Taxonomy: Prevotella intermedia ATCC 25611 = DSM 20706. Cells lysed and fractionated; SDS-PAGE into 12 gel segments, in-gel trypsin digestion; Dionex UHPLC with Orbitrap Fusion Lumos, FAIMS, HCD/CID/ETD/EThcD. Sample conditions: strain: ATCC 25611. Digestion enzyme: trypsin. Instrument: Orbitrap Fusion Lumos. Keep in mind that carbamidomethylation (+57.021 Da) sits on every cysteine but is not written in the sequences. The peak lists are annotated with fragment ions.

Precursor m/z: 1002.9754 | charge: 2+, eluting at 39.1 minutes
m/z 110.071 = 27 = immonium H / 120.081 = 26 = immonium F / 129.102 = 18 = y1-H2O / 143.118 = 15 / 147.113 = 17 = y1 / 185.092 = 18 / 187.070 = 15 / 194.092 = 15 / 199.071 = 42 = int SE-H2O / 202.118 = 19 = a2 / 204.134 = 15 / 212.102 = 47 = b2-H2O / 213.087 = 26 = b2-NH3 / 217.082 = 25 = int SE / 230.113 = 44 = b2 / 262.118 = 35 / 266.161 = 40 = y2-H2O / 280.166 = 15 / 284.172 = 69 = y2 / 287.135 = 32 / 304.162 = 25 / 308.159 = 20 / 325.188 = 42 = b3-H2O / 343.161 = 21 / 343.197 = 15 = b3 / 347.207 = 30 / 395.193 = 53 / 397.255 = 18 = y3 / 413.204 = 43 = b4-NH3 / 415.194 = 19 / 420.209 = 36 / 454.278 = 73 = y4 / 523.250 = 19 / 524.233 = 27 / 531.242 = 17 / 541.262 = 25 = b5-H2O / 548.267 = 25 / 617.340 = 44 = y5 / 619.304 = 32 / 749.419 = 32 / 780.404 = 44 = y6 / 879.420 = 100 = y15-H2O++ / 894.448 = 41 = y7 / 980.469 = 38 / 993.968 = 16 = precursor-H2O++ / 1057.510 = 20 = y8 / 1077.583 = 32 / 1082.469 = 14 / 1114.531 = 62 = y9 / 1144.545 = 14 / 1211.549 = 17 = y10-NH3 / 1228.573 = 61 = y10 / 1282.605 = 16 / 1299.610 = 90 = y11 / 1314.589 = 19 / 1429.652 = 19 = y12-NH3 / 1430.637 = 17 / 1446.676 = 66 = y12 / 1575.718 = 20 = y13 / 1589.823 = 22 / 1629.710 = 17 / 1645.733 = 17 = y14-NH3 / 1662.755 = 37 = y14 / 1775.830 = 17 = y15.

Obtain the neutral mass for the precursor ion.
It is 2003.936 Da, since (m/z − 1.00728) × 2 gives that value.

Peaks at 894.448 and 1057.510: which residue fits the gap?
Spacing 163.062 -> tyrosine (Y), residue mass 163.063.

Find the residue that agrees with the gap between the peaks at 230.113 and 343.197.
Measured gap 113.084 versus residue mass 113.084: a match to leucine or isoleucine (L/I).

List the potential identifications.
1) QTLSEFANGYNYYGLHK	99%
Probable second peptide in the scan: FGGIDAEGNYTPYAQSEGK [z=2] - 204.134 is y2; 262.118 is b3; 420.209 is y4; 548.267 is y5; 619.304 is y6; 980.469 is y9; 1314.589 is y12; 1629.710 is y15